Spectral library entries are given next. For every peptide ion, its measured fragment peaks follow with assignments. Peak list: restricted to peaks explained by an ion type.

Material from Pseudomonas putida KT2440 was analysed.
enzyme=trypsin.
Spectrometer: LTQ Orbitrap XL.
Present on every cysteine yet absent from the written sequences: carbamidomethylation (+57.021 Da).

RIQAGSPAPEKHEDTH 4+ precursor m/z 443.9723
141.1023(0.241) <int(PA-CO)>
156.0768(0.299) <y1+>
169.0965(0.088) <int(PA)>
257.1242(0.261) <y2+>
387.5164(0.160) <y10+++>
398.2515(0.315) <b3+>
469.2889(0.084) <b4+>
496.7250(1.000) <y8++>
526.3102(0.500) <b5+>
532.2451(0.210) <y9++>
580.7716(0.041) <y10++>
585.3450(0.083) <a6+>
613.3422(0.273) <b6+>
638.2561(0.088) <y5+>
992.4501(0.043) <y8+>
Assignment confidence: 0.99

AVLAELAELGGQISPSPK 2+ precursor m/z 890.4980
171.1129(0.150) <b2+>
185.1284(0.035) <int(LA)>
244.1651(0.255) <y2+>
284.1969(0.287) <b3+>
314.1712(0.211) <y3-NH3+>
355.2347(0.087) <b4+>
385.2095(0.135) <int(AELA)>
410.2434(0.034) <y4-H2O+>
428.2510(0.453) <y4+>
484.2769(0.239) <b5+>
515.2816(0.479) <y5+>
597.3580(0.158) <b6+>
628.3611(0.034) <y6+>
668.3981(0.116) <b7+>
797.4429(0.207) <b8+>
813.4446(0.232) <y8+>
870.4650(1.000) <y9+>
983.5493(0.431) <y10+>
1112.5945(0.430) <y11+>
1183.6287(0.546) <y12+>
1296.7238(0.228) <y13+>
1425.7509(0.090) <y14+>
Assignment confidence: 0.99